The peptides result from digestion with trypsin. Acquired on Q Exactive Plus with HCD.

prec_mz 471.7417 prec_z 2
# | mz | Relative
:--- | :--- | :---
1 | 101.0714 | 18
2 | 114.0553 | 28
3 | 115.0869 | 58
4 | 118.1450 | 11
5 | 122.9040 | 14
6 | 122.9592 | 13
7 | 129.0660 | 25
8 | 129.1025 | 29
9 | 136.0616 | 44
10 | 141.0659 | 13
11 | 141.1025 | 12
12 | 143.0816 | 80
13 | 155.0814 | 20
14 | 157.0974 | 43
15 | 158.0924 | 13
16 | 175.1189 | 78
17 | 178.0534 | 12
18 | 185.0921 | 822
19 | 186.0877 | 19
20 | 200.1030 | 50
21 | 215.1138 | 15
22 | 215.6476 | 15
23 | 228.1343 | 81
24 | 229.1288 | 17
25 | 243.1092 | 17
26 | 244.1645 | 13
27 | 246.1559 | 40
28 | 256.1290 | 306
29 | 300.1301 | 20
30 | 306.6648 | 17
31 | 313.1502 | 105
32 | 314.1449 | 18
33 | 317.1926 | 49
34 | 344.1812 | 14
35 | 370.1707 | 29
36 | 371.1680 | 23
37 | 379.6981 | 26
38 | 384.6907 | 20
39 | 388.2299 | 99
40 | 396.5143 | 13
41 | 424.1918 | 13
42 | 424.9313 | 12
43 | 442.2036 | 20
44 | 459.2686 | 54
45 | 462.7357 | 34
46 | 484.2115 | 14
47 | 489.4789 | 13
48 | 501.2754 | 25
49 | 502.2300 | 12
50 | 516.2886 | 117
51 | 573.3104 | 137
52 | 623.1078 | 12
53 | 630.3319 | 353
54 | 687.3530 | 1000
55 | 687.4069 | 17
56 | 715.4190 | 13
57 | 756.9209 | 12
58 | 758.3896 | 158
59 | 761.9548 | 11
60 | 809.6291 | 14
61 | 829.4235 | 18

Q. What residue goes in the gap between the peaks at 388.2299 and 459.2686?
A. It works out to 71.0387, which fits alanine (A) (residue mass 71.0371).

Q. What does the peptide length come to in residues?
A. Number of residues: 12.

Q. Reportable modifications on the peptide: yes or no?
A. Yes. Reportable: acetylation on the N-terminus.

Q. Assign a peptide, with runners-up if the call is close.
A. (+42.01)-AAAGGGGAAAAR
ID confidence: 99%

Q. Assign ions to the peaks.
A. y1 at 175.1189; y2 at 246.1559; y3 at 317.1926; y4 at 388.2299; y5 at 459.2686; y6 at 516.2886; y7 at 573.3104; y8 at 630.3319; y9 at 687.3530; y9^2 at 344.1812; y10 at 758.3896; y10^2 at 379.6981; y11 at 829.4235; b1 at 114.0553; b2 at 185.0921; b3 at 256.1290; b4 at 313.1502; b5 at 370.1707; b7 at 484.2115; y1-NH3 at 158.0924; y2-NH3 at 229.1288; a2 at 157.0974; a3 at 228.1343; prec-H2O^2 at 462.7357; internal AG-CO at 101.0714; internal AA-CO at 115.0869; internal AG at 129.0660; internal AA at 143.0816; internal AGG at 186.0877; internal AAG at 200.1030; internal AGGG at 243.1092

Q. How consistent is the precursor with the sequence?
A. Compared with the calculated m/z (471.7412), the error amounts to +1.0 ppm.

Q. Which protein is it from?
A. Ras-related protein Rab-21 (TMEM19, A0A287A4W6), residues 2 to 13.

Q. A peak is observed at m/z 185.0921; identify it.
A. Ion b2 is the peak at m/z 185.0921: the first 2 residues (AA), charge 1+.

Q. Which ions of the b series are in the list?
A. b1, b2, b3, b4, b5 and b7.